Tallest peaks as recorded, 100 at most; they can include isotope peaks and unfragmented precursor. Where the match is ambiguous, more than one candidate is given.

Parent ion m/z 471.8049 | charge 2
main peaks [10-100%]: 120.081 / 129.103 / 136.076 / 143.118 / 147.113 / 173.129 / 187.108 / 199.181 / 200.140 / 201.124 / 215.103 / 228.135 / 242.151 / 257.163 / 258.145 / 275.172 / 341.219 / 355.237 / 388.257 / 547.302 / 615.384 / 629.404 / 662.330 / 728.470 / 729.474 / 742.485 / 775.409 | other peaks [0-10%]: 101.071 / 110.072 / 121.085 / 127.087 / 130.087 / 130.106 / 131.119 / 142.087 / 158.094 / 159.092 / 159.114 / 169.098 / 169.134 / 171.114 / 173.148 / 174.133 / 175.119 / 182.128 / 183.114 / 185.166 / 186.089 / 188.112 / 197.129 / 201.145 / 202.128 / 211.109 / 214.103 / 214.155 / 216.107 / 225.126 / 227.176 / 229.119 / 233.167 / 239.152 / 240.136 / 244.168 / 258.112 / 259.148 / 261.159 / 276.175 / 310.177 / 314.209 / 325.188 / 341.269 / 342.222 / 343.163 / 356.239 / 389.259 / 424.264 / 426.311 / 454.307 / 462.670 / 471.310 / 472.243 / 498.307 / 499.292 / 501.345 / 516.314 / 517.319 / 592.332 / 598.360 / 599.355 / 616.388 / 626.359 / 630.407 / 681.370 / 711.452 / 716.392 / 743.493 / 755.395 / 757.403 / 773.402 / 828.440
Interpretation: SLLIQLQK [0.99]
Modified residues: none
Molecular formula: C43H79N11O12
Calculated monoisotopic mass: 941.5910 Da
Explained intensity: 37%
Backbone bonds with an ion: 6 of 7
Organism: Saccharomyces cerevisiae
Order not shown by the fragments: S1-L2
Marked peaks:
- 173.129: a2
- 129.103: y1-H2O
- 201.124: b2
- 742.485: y6
- 258.145: y2-NH3
- 147.113: y1
- 275.172: y2
- 388.257: y3
- 629.404: y5
- 257.163: y2-H2O
- 355.237: internal LIQ
- 130.087: y1-NH3
- 516.314: y4
- 743.493: y6 isotope
- 101.071: immonium Q
- 499.292: y4-NH3
- 174.133: a2 isotope
- 314.209: b3
- 630.407: y5 isotope
- 183.114: b2-H2O
- 498.307: y4-H2O
- 389.259: y3 isotope
- 130.106: y1-H2O isotope
- 276.175: y2 isotope
- 259.148: y2-NH3 isotope
- 517.319: y4 isotope
- 356.239: internal LIQ isotope
- 202.128: b2 isotope

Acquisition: The origin of the sample is Saccharomyces cerevisiae. Experimental condition: material: mitochondria; genotype: wild type; method: Orbitrap Exploris 480, DDA positive mode. Proteins were digested with trypsin. Which fragmentation method? HCD.